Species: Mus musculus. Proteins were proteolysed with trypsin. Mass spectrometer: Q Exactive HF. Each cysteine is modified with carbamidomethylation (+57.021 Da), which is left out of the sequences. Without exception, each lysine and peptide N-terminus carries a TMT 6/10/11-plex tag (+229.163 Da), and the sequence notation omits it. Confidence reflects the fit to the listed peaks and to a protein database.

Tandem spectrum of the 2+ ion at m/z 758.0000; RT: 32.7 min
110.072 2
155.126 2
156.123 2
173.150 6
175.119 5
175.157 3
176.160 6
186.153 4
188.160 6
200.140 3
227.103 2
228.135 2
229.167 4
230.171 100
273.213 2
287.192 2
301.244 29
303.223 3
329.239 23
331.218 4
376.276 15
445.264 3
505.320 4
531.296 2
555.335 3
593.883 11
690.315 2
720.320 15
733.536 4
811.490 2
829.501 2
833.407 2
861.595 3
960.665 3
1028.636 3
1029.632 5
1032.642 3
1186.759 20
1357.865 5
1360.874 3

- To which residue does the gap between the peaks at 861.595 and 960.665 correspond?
  A gap of 99.070 fits valine (V), residue mass 99.068.

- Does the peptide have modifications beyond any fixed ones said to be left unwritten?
  No, there is none to report.

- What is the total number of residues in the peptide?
  Its length is 7 residues.

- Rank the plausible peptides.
  1. VPEVQKK [0.99]

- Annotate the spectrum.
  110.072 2 ?
155.126 2 ?
156.123 2 ?
173.150 6 ?
175.119 5 ?
175.157 3 ?
176.160 6 ?
186.153 4 ?
188.160 6 ?
200.140 3 ?
227.103 2 ?
228.135 2 ?
229.167 4 ?
230.171 100 whole tag
273.213 2 ?
287.192 2 ?
301.244 29 a1
303.223 3 ?
329.239 23 b1
331.218 4 ?
376.276 15 y1
445.264 3 ?
505.320 4 ?
531.296 2 ?
555.335 3 b3
593.883 11 y6(2+)
690.315 2 ?
720.320 15 ?
733.536 4 y2
811.490 2 internal-PEVQK
829.501 2 ?
833.407 2 ?
861.595 3 y3
960.665 3 y4
1028.636 3 ?
1029.632 5 ?
1032.642 3 ?
1186.759 20 y6
1357.865 5 ?
1360.874 3 ?

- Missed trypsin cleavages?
  The chain stayed uncut after K6, which makes 1.

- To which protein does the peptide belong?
  Titin (Ttn, A2ASS6), residues 10147 to 10153.

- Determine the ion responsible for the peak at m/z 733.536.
  m/z 733.536: y2, the last 2 residues (KK), charge 1+.

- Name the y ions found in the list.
  y1, y2, y3, y4 and y6.